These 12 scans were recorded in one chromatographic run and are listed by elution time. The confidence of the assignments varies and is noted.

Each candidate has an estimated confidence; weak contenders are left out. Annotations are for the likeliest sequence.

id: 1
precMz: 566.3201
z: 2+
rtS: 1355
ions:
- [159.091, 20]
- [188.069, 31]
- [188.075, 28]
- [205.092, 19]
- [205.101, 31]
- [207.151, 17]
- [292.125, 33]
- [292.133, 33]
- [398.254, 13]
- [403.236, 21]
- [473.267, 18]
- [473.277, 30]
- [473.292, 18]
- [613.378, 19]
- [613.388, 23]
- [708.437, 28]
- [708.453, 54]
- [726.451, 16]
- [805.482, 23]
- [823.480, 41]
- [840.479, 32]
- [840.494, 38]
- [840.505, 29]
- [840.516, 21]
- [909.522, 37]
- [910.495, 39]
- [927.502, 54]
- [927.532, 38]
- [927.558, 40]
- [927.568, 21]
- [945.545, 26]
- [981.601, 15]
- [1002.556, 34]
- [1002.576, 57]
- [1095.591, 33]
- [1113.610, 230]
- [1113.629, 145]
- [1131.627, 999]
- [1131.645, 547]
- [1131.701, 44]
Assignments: y1 205.10 | y2 292.13 | y8 1002.58 | b5 613.38 | b6 726.45 | b7 840.51 | b8 927.53 | b6-H2O 708.45 | b7-NH3 823.48 | b8-H2O 909.52 | b8-NH3 910.50 | precursor 1131.63 | Imm-W 159.09
Top candidate: EARKKINSW
Confidence: 90%
Runners-up: none in contention
Modifications: none
Protein: Plasminogen activator inhibitor 2 (SERPINB2, P05120)
Taxon: Homo sapiens

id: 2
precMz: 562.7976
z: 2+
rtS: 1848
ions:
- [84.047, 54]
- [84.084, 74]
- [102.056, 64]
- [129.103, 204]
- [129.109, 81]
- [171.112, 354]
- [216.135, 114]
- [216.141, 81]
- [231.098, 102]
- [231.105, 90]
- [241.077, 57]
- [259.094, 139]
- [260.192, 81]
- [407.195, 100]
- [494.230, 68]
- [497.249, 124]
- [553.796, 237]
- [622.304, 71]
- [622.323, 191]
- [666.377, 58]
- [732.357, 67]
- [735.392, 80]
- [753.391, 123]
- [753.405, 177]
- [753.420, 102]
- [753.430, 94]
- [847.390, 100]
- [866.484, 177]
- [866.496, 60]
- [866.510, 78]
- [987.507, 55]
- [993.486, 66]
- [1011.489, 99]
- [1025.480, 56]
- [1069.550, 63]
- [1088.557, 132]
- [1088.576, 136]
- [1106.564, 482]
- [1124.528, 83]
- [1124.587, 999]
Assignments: y2 260.19 | y5 666.38 | y6 753.42 | y7 866.50 | b2 259.09 | b8 993.49 | b8 2+ 497.25 | y6-H2O 735.39 | b6-H2O 732.36 | b7-H2O 847.39 | a1 102.06 | a2 231.10 | precursor-H2O 2+ 553.80 | precursor 1124.59
Top candidate: EEISKYDKI
Confidence: 99%
Runners-up: none in contention
Modifications: none
Protein: 2-oxoglutarate dehydrogenase complex component E1 (OGDH, Q02218)
Taxon: Homo sapiens

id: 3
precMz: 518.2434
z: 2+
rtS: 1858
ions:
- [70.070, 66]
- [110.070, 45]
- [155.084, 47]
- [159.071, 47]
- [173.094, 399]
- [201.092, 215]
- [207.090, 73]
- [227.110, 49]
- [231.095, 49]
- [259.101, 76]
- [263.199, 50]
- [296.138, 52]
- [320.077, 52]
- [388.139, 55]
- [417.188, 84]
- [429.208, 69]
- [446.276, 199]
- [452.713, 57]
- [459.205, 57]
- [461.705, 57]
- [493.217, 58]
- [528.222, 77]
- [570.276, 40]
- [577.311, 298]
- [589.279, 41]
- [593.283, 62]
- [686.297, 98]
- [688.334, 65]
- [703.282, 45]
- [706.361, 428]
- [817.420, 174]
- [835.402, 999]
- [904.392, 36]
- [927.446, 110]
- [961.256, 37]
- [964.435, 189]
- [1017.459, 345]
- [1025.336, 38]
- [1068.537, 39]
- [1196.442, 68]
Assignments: y4 446.28 | y5 577.31 | y6 706.36 | y7 835.40 | y8 964.44 | b2 201.09 | b8 904.39 | a2 173.09 | EEE internal 388.14
Top candidate: AEEEMRASL
Confidence: 99%
Runners-up: none in contention
Modifications: none
Protein: GTP-binding protein 2 (GTPBP2, Q9BX10)
Taxon: Homo sapiens

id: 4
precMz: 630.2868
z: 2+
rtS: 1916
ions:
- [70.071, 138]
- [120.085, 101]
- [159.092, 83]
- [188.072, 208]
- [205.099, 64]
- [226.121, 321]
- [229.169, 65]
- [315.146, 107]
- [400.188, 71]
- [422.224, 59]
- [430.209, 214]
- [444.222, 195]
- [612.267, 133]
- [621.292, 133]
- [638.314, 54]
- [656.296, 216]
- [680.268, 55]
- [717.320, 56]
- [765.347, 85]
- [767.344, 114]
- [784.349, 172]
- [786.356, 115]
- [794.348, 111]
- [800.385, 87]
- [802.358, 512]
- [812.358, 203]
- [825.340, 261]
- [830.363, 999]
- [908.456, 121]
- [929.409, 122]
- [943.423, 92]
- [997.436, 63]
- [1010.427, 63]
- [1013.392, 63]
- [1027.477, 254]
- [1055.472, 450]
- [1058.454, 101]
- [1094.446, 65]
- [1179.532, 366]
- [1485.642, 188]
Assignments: y1 205.10 | y3 430.21 | b4 444.22 | b6 656.30 | b8 830.36 | b10 1055.47 | y2-H2O 315.15 | b8-H2O 812.36 | a10 1027.48 | precursor-H2O 2+ 621.29 | PDSSPQ internal 612.27 | Imm-W 159.09
Top candidate: REGTPDSSPQW
Confidence: 90%
Runners-up: none in contention
Modifications: none
Protein: PH and SEC7 domain-containing protein 4 (PSD4, Q8NDX1)
Taxon: Homo sapiens

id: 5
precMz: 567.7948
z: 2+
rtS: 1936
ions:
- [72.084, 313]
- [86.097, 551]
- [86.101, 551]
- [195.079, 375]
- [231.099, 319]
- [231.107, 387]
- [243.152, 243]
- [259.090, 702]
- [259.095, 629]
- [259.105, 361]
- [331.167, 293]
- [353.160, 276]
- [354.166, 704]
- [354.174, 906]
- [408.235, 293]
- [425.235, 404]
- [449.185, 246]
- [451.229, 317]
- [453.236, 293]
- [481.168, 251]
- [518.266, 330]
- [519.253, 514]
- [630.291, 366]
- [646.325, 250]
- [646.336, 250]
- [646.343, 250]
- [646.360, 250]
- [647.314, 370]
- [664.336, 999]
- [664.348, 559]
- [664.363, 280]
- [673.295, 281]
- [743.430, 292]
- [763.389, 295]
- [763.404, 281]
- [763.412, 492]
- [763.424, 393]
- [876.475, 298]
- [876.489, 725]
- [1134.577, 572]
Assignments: y5 664.34 | y6 763.41 | y7 876.49 | b2 259.09 | y4-NH3 519.25 | y5-NH3 647.31 | b3-H2O 354.17 | b4-H2O 453.24 | a2 231.10 | precursor 1134.58 | Imm-L/I 86.10
Top candidate: EEIVQQNKF
Confidence: 90%
Runners-up: none in contention
Modifications: none
Protein: Centrosomal protein of 290 kDa (CEP290, O15078)
Taxon: Homo sapiens

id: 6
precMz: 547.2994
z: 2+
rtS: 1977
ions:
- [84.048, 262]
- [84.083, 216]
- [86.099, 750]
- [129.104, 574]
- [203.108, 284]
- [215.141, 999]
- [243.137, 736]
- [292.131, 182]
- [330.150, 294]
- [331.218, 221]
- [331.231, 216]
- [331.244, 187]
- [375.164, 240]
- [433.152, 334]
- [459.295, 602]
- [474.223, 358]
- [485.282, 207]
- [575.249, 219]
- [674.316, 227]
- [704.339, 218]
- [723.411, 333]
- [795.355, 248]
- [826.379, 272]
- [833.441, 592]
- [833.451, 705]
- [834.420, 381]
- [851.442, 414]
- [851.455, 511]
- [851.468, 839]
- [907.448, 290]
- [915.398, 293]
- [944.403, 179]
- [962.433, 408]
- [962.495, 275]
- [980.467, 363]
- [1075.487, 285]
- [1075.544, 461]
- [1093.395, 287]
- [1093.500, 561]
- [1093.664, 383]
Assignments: y3 331.23 | y4 459.30 | y6 723.41 | y7 851.47 | b2 243.14 | b8 962.50 | y7-H2O 833.45 | y7-NH3 834.42 | a2 215.14 | Imm-L/I 86.10
Top candidate: LEQTYQAKL
Confidence: 98%
Runners-up: none in contention
Modifications: none
Protein: Lamin-B2 (LMNB2, Q03252)
Taxon: Homo sapiens

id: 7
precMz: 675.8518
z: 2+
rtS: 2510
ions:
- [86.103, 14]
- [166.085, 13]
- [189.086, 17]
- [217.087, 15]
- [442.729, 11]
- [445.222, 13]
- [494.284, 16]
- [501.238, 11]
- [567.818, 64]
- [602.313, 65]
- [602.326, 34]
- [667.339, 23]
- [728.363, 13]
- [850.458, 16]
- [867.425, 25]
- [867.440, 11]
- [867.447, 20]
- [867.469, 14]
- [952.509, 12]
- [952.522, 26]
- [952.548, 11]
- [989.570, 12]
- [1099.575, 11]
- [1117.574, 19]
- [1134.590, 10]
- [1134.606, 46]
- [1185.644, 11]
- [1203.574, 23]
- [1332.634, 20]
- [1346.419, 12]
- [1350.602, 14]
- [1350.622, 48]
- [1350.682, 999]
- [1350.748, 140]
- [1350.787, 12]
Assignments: y1 166.09 | y7 850.46 | y9 1134.61 | y9 2+ 567.82 | b4 501.24 | b6 728.36 | b7 2+ 442.73 | y9-NH3 1117.57 | b7-NH3 867.44 | a2 189.09 | precursor-NH3 2+ 667.34 | precursor 1350.68
Top candidate: SEQRINRIMGF
Confidence: 90%
Runners-up: none in contention
Modifications: none
Protein: Guided entry of tail-anchored proteins factor CAMLG (CAMLG, P49069)
Taxon: Homo sapiens

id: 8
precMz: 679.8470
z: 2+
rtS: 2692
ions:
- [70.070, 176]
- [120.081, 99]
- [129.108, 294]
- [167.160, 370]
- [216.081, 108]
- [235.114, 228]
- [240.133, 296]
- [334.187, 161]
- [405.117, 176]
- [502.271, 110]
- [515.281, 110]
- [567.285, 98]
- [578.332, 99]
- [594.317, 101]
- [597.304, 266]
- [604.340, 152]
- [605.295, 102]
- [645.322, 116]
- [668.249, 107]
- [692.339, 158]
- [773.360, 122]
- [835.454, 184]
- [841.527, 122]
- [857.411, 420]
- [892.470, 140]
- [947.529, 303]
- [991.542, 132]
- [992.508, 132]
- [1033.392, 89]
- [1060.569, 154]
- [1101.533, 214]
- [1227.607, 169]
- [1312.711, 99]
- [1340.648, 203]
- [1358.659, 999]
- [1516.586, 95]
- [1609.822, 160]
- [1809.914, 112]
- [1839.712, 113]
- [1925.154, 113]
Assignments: y8 857.41 | y10 1101.53 | b4 502.27 | b7 835.45 | b8 892.47 | b9 991.54 | b11 2+ 597.30 | y6-H2O 605.30 | b2-H2O 240.13 | b10-H2O 1060.57 | PHV internal 334.19 | Imm-F 120.08
Top candidate: KEMLPHVGVSDF
Confidence: 99%
Runners-up: none in contention
Modifications: none
Protein: DNA-directed RNA polymerase II subunit RPB2 (POLR2B, P30876)
Taxon: Homo sapiens

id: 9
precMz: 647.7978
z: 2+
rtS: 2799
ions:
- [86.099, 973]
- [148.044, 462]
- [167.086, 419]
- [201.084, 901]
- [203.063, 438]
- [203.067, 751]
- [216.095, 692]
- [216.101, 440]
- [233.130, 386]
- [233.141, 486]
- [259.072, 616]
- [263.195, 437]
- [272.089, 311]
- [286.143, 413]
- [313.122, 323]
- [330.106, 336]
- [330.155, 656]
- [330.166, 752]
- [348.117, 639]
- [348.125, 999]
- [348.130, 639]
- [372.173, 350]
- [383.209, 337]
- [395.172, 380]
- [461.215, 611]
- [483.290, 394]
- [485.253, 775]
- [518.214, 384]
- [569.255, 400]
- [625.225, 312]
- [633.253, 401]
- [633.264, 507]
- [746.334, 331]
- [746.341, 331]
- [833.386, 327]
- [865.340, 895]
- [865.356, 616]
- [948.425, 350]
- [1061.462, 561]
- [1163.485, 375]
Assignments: b2 201.08 | b3 348.13 | b4 461.22 | b6 633.25 | b7 746.34 | b8 833.39 | b11 1163.49 | y3-NH3 330.17 | b3-H2O 330.11 | b6-CH4SO 569.26 | LGD internal 286.14 | Imm-L/I 86.10
Top candidate: AEM(+15.99)LGDLSDSQL
Confidence: 99%
Runners-up: none in contention
Modifications: oxidation on M3
Protein: Eukaryotic translation initiation factor 3 subunit K (EIF3K, Q9UBQ5)
Taxon: Homo sapiens

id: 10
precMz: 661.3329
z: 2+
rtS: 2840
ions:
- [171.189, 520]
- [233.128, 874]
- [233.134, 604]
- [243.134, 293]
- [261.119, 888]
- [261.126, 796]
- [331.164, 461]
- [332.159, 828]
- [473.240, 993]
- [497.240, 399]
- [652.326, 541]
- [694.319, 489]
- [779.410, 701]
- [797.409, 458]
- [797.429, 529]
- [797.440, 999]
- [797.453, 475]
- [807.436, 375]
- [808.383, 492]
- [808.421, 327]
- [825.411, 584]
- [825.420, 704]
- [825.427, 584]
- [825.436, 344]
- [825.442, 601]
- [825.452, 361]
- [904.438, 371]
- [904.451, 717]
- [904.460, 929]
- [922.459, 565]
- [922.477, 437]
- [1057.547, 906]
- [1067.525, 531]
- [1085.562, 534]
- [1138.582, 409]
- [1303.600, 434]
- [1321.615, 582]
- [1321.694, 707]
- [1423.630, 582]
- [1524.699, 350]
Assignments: y4 497.24 | b7 825.42 | b8 922.48 | b6-H2O 694.32 | b7-NH3 808.38 | b8-H2O 904.46 | b9-H2O 1067.53 | b10-H2O 1138.58 | a7 797.43 | precursor-H2O 2+ 652.33 | PYA internal 332.16
Top candidate: QENRPSIPYAF
Confidence: 60%
Runners-up: anything else [40%]

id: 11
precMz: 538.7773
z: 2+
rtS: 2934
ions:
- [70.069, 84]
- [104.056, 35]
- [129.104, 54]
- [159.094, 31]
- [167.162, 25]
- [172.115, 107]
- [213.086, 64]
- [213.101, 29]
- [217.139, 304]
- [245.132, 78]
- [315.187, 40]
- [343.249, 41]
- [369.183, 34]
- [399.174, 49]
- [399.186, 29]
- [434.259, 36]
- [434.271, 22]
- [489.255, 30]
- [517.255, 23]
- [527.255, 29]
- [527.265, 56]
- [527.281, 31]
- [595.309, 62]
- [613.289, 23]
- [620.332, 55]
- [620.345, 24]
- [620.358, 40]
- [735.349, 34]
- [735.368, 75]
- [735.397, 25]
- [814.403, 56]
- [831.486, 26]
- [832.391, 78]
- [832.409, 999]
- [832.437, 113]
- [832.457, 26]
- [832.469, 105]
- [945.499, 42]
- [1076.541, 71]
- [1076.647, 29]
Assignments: y4 434.26 | y5 620.35 | y6 735.37 | y7 832.41 | y8 945.50 | b2 245.13 | y7-H2O 814.40 | a2 217.14 | precursor 1076.54 | PD internal 213.09 | Imm-W 159.09
Top candidate: MLPDWKSSL
Confidence: 99%
Runners-up: none in contention
Modifications: none
Protein: Free fatty acid receptor 2 (FFAR2, O15552)
Taxon: Homo sapiens

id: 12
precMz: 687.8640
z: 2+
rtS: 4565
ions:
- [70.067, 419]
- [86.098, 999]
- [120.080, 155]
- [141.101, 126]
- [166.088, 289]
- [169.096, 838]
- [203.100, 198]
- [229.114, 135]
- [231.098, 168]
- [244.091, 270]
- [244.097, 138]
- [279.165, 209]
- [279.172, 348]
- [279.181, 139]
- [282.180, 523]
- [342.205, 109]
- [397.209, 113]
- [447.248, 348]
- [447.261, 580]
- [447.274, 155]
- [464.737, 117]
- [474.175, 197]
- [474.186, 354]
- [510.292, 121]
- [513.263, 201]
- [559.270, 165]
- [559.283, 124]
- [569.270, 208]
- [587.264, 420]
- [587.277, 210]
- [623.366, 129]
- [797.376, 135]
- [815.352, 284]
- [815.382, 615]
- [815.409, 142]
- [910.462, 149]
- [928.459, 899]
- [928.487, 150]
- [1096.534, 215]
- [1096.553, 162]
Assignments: y1 166.09 | y2 279.17 | y4 447.26 | b2 231.10 | b4 474.19 | b5 587.26 | b7 815.38 | b8 928.46 | b10 1096.55 | b7-H2O 797.38 | b8-H2O 910.46 | a2 203.10 | a5 559.27 | PA-CO internal 141.10 | PA internal 169.10 | QD internal 244.09 | LPA internal 282.18 | DII internal 342.21 | DLPA internal 397.21 | Imm-P 70.07 | Imm-L/I 86.10 | Imm-F 120.08
Top candidate: TEQDIIDLPALF
Confidence: 99%
Runners-up: none in contention
Modifications: none
Protein: Protein-arginine deiminase type-2 (PADI2, Q9Y2J8)
Taxon: Homo sapiens

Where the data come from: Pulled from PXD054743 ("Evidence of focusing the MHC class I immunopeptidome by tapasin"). Species of origin: Homo sapiens. Non-denaturing cell lysis, MHC class I immunoaffinity purification with pan-HLA class I antibody W6/32, acid elution of peptides, fractionation into 9 peptide pools per line; DDA on a SCIEX TripleTOF 5600+. Experimental condition: strain: LCL 721.220; material: B-lymphoblast cell line; genotype: HLA-B*44:05 with tapasin; extract: MHC class I immunoaffinity purified peptides, acid eluted; fraction: 1. Undigested sample; no protease applied. The data come from TripleTOF 5600.